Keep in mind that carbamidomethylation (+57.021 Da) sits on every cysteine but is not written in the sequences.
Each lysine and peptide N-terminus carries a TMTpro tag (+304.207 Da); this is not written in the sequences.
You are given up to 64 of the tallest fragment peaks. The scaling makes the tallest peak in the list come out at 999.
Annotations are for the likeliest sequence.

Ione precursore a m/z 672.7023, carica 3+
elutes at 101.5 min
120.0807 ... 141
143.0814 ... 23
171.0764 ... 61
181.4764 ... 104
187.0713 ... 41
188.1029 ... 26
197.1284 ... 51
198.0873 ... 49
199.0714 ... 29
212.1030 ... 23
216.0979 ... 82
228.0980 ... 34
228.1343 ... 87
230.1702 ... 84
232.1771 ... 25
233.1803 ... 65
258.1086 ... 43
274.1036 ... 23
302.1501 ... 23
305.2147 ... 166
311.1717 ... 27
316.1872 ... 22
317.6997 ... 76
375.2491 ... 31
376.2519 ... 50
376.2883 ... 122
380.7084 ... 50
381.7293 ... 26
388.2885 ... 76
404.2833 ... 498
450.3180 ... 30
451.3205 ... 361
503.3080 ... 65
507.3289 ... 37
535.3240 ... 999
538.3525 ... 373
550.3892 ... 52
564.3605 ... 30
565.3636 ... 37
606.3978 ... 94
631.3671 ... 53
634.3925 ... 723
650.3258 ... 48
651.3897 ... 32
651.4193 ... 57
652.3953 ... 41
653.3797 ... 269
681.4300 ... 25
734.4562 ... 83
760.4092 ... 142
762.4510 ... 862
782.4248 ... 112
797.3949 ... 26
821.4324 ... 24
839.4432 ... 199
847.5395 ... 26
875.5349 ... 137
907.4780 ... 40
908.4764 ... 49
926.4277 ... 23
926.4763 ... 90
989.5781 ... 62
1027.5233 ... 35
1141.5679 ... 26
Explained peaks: {"internal-GE": 187.07, "internal-NT-CO": 188.10, "internal-NT-H2O": 198.09, "internal-NT": 216.10, "internal-VQ": 228.13, "internal-SGE": 274.10, "tag ion": 305.21, "a1": 376.29, "b1": 404.28, "y1": 451.32, "a2": 507.33, "b2": 535.32, "y2": 538.35, "a3": 606.40, "b3": 634.39, "y3": 653.38, "a4": 734.46, "b4": 762.45, "y4": 782.42, "y5-H2O": 821.43, "y5": 839.44, "a5": 847.54, "b5": 875.53, "y6": 926.48, "b6": 989.58, "y7": 1027.52, "y8": 1141.57}
Hits:
- VMVQINTSGEDSK (99%)
Formula: C73[13C]14H148N18[15N]4O29S | Precursor mass error: -0.2 ppm | Explained intensity: 76% | Backbone bonds with an ion: 12 of 12 | Protein match: Pyridoxal phosphate homeostasis protein (Plpbp, Q9Z2Y8) | Protein positions: 141-153 | Organism: Mus musculus | Measured neutral mass: 2015.085 Da | Order not shown by the fragments: none

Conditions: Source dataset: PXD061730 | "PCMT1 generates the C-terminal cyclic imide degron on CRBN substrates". Species listed for the study: Homo sapiens and Mus musculus. Experimental condition: run type: fraction series; material: hippocampus; tmt channels: wild type and Crbn knockout mice (4 each); fraction: 10. The digesting enzyme was trypsin. The mass spectrometer used was Orbitrap Eclipse, with HCD as the fragmentation method.